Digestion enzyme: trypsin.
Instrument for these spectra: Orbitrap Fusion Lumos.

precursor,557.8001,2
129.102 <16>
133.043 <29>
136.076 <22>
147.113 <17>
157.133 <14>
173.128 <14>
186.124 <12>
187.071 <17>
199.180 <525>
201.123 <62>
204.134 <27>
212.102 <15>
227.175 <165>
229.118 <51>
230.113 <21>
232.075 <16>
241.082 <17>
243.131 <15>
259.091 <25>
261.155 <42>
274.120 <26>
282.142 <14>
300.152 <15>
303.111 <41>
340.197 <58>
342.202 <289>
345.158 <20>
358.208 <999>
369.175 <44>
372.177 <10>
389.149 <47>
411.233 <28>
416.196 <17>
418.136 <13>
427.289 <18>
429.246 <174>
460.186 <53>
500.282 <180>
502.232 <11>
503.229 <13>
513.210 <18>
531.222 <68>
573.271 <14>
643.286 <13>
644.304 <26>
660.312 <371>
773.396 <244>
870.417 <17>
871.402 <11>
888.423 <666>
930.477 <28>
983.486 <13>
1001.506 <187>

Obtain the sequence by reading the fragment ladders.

A precursor at m/z 557.8001 with charge 2+ means a neutral mass of 1113.586 Da.

Here is the y series, read from the C-terminus and starting from water plus a proton (19.018):
y1 147.113: +128.095 = K
y2 204.134: +57.021 = G
y3 261.155: +57.021 = G
y4 358.208: +97.053 = P
y5 429.246: +71.038 = A
y6 500.282: +71.036 = A
y7 660.312: +160.030 = C(+57.02)
y8 773.396: +113.084 = L/I
y9 888.423: +115.027 = D
y10 1001.506: +113.083 = L/I
From: last y ion; to: whole peptide (MH+); difference: 113.09 = L/I

Here is the b series, read from the N-terminus and starting from a proton (1.007):
b2 227.175: +226.168 = maybe L/I + L/I
b3 342.202: +115.027 = D

Assigned peptide ILDLC[Carbamidomethyl]AAPGGK, theoretical mass 1113.585 Da. Telling L from I takes more than these masses.

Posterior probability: 99%
Peak labels: y1-H2O (129.102) | immonium C(cam) (133.043) | y1 (147.113) | y2-H2O (186.124) | a2 (199.180) | internal LD-CO (201.123) | y2 (204.134) | internal PGG (212.102) | b2 (227.175) | internal LD (229.118) | internal C[Carbamidomethyl]A (232.075) | y3 (261.155) | internal LC[Carbamidomethyl] (274.120) | internal C[Carbamidomethyl]AA (303.111) | y4-H2O (340.197) | b3 (342.202) | internal LC[Carbamidomethyl]A (345.158) | y4 (358.208) | internal DLC[Carbamidomethyl] (389.149) | internal LC[Carbamidomethyl]AA (416.196) | y5 (429.246) | internal DLC[Carbamidomethyl]A (460.186) | y6 (500.282) | internal LDLC[Carbamidomethyl] (502.232) | y7-NH3 (643.286) | y7 (660.312) | y8 (773.396) | y9-H2O (870.417) | y9-NH3 (871.402) | y9 (888.423) | y10 (1001.506)